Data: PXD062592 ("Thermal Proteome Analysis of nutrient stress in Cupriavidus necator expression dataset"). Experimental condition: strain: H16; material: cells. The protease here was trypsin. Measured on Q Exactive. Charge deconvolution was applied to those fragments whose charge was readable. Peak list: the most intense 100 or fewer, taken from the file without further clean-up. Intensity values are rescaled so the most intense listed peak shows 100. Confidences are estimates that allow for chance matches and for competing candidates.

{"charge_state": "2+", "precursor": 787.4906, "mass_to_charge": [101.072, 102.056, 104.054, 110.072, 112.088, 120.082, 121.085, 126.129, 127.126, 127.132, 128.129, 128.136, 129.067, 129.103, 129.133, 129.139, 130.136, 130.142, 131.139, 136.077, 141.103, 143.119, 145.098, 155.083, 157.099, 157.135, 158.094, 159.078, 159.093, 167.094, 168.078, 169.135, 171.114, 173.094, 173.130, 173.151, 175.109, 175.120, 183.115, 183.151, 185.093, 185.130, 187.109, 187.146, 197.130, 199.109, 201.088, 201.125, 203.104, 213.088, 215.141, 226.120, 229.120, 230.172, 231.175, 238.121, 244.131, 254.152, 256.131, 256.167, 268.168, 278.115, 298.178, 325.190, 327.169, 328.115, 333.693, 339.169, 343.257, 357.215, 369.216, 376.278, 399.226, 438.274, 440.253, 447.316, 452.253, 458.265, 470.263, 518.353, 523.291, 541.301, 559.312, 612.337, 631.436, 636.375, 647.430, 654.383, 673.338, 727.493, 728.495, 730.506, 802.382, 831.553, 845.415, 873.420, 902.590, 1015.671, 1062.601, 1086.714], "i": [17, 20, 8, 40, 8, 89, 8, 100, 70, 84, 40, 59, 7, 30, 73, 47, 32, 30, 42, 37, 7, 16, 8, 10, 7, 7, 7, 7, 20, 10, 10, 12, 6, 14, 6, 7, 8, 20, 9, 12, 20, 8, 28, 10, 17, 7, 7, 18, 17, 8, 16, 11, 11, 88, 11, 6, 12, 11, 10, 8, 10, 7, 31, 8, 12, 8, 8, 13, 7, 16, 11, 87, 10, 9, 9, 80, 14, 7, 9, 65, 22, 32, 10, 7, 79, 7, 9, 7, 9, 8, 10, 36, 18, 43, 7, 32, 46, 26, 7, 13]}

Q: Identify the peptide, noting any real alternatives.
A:
#1 TTLTAAIATVLAAK[+229.1629]	99%

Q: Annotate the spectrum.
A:
y(1) +K[+229.1629] 376.278
y(2) +A 447.316
y(3) +A 518.353
y(4) +L 631.436
y(5) +V 730.506
y(6) +T 831.553
y(7) +A 902.590
y(8) +I 1015.671
y(9) +A 1086.714
b(2) +TT 203.104
b(6) 559.312
b(2)-H2O 185.093
b(3)-H2O 298.178
b(4)-H2O 399.226
b(5)-H2O 470.263
b(6)-H2O 541.301
b(7)-H2O 654.383
a(2) 175.109
internal TAA-H2O 226.120
internal TAA 244.131
internal AAI 256.167
internal LTAA 357.215
cleaved tag 230.172
reporter 126.129
reporter 127.126
reporter 127.132
reporter 128.129
reporter 128.136
reporter 129.133
reporter 129.139
reporter 130.136
reporter 130.142
reporter 131.139
cleaved tag isotope 231.175

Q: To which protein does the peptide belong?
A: Elongation factor Tu (tuf1, Q0K5Z9), residues 26 to 39.

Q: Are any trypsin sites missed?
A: No, none.